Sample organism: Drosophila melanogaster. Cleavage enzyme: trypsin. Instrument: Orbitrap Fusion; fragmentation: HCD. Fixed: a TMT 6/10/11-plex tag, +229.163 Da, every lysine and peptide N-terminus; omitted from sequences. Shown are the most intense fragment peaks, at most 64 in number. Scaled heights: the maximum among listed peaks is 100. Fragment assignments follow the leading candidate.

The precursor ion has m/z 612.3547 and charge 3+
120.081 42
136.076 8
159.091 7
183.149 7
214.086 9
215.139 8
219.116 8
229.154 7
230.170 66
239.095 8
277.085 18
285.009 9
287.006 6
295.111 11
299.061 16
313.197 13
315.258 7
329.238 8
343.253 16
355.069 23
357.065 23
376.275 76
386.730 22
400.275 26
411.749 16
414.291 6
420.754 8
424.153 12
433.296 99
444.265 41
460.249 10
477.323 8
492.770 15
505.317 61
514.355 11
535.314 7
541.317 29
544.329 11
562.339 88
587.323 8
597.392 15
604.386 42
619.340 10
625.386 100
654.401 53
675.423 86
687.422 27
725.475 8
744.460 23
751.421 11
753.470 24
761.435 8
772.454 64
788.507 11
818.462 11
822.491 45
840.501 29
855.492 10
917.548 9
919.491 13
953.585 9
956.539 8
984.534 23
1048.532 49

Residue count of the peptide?
Length: 12 residues.

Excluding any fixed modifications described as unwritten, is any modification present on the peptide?
Yes. Modification entry: oxidation on M9.

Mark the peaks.
- 230.170: cleaved tag
- 329.238: b1
- 376.275: y1
- 444.265: b2
- 505.317: y2
- 541.317: b3
- 604.386: y3
- 654.401: b4
- 687.422: y4-CH4SO
- 725.475: a5
- 751.421: y4
- 753.470: b5
- 818.462: y5-CH4SO
- 822.491: b6-H2O
- 840.501: b6
- 953.585: b7

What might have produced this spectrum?
VDPLVSLMM(ox)VEK
ID confidence: very likely
Lower-ranked matches: none
Probable second peptide in the scan: LGPQFM(ox)EILEGK, charge 3, m/z 612.68; its peaks: b2 400.275, y2 433.296, y3 562.339, b4 625.386, y4 675.423, b5 772.454, y5 788.507, y6 917.548, b6 919.491, b7 1048.532